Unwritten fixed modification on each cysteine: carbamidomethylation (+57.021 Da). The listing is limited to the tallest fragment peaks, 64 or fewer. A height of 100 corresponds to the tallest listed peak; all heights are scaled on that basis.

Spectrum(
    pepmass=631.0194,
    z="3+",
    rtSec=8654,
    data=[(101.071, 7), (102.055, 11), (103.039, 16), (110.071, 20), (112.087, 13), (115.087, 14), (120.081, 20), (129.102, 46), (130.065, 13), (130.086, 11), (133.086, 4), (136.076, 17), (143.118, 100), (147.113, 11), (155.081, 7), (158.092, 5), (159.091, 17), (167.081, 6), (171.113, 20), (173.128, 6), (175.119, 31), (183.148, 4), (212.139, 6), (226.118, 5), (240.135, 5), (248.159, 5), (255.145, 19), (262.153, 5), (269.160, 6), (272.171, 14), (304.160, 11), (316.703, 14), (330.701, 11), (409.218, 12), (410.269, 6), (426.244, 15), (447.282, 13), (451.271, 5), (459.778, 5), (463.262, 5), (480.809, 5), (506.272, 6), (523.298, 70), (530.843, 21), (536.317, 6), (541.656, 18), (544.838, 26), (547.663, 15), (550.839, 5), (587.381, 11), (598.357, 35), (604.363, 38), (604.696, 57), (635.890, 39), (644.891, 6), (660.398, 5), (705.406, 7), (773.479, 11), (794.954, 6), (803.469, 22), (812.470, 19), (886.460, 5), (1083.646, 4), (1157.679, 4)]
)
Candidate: AVPGRRPILQLS(+79.97)PPGPR - 90%
PTMs: phosphorylation on S12 | Monoisotopic mass: 1890.0353 Da | Intensity explained: 43% | Cleavages seen: 7 of 16 | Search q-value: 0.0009 | Protein match: Formin-binding protein 4 (FNBP4, Q8N3X1) | Species: Homo sapiens | Observed mass: 1890.036 Da
Peak identities: 175.119 y1; 272.171 y2; 426.244 y4; 523.298 y5; 262.153 y5²⁺; 171.113 b2; 480.809 b9²⁺; 544.838 b10²⁺; 158.092 y1-NH3; 255.145 y2-NH3; 409.218 y4-NH3; 506.272 y5-NH3; 705.406 y7-H3PO4; 635.890 b12-H3PO4²⁺; 143.118 a2; 598.357 precursor-H3PO4³⁺; 155.081 int. PG; 101.071 immonium Q; 112.087 immonium R-NH3

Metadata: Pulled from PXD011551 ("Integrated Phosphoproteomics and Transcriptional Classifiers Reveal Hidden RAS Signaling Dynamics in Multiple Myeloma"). Species sampled: Homo sapiens. Phosphoproteomics of human multiple myeloma cell lines to study RAS-related signaling. Here two lines, MM.1S and AMO-1, are profiled in three biological replicates each, label-free. Recorded for this sample: health: multiple myeloma; strain: MM.1S; extract: phosphopeptide enrichment (Fe3+-IMAC). The protease here was trypsin. Mass spectrometer: Q Exactive Plus. Fragmentation method: HCD.